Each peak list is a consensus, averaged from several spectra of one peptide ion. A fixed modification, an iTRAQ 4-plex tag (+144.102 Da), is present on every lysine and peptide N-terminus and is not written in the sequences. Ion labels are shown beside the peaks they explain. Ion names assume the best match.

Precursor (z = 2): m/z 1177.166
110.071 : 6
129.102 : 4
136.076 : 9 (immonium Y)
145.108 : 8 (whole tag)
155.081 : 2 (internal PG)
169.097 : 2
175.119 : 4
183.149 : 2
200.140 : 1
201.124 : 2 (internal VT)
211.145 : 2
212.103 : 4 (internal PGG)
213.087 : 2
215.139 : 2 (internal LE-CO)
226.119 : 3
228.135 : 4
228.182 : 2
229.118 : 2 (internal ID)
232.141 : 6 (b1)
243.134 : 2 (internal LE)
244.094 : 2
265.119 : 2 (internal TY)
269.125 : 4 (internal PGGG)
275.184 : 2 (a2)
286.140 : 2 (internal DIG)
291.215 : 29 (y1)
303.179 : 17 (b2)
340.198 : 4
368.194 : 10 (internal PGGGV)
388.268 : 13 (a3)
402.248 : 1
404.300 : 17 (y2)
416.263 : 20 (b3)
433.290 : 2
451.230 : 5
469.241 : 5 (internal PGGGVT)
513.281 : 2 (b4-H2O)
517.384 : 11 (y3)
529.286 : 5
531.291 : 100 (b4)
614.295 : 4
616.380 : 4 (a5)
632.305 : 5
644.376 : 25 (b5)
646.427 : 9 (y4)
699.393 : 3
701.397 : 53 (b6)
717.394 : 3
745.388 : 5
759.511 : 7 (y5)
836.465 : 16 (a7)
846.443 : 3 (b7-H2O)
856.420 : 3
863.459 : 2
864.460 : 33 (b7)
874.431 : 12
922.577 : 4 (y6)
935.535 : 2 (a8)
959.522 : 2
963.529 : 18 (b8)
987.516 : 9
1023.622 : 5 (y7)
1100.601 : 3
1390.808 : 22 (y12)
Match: SAIDIGYVPGGGVTYLEIIK - 99%
Modifications: only the fixed ones
Intensity explained: 82%

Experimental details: Species sampled: Plasmodium falciparum. Peptide fragmentation: HCD.